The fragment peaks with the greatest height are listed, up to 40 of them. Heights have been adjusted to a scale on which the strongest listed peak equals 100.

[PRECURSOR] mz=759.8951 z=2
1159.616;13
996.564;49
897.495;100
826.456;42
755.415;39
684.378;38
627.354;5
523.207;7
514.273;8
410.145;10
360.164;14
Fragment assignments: y4 at 514.273; y5 at 627.354; y6 at 684.378; y7 at 755.415; y8 at 826.456; y9 at 897.495; y10 at 996.564; y11 at 1159.616; b3 at 360.164
Proposed sequence: LDMYVAAAGINPQR
Confidence: very high, 99%
Not ruled out: none found
Chemical formula: C66H107N19O20S; Monoisotopic mass: 1517.7660 Da; Explained intensity: 95%; Residues the ladder does not order: L1-M3, N11-R14

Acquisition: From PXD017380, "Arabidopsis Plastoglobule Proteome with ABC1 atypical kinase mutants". Species: Arabidopsis thaliana. Sample conditions: strain: Col-0; time: 2.5 weeks growth; medium: soil, 16 hour photoperiod. The protease here was trypsin. The mass spectrometer used for acquisition was Q Exactive.